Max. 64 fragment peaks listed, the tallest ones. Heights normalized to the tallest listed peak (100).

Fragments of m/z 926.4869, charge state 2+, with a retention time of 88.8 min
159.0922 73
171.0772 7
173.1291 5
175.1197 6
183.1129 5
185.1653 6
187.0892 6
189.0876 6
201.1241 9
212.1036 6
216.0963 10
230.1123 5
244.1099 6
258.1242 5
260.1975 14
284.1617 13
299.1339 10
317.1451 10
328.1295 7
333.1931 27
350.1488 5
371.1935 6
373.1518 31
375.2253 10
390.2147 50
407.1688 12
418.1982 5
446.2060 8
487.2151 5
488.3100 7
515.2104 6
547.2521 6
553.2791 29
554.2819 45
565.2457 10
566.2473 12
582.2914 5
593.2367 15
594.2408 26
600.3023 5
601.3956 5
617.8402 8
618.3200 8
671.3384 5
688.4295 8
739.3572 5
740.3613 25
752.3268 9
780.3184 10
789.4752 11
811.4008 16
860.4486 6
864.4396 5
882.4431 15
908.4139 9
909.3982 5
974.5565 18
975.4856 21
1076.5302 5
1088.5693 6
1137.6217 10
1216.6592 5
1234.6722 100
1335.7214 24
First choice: LSTSQTPYGQTSLLDLK (prob. 0.99)
Precursor mass error: -1.8 ppm
Share of listed intensity explained: 35%
Bonds covered: 11 of 16
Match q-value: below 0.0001
Source protein: carnitine O-palmitoyltransferase (101737109, A0A8R2AIX3)
Taxon: Bombyx mori
Measured neutral mass: 1850.959 Da
Order taken from the database: L1-S2, T3-Q5, G9-Q10, L16-K17
Fragment assignments:
y(11): 1234.6722
y(12): 1335.7214
y(9): 974.5565
y(2): 260.1975
b(3)-H2O: 284.1617
y(7): 789.4752
TSQ-H2O internal: 299.1339
y(3): 375.2253
y(10): 1137.6217
TSQ internal: 317.1451
b(2): 201.1241
y(11) 2+: 617.8402
y(6): 688.4295
PYGQ internal: 446.2060
y(4): 488.3100
b(4)-H2O: 371.1935
PYGQT internal: 547.2521
y(11)-H2O: 1216.6592
TSQT internal: 418.1982
b(6)-H2O: 600.3023
b(2)-H2O: 183.1129
a(2): 173.1291
y(5): 601.3956

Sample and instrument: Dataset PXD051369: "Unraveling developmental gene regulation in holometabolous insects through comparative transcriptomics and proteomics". Species sampled: Bombyx mori. Conditions of this sample: material: whole animal; time: pupa, day 3 post-pupation; stage: pupa. Protease: trypsin. Instrument: Orbitrap Exploris 480 (fragmentation by HCD).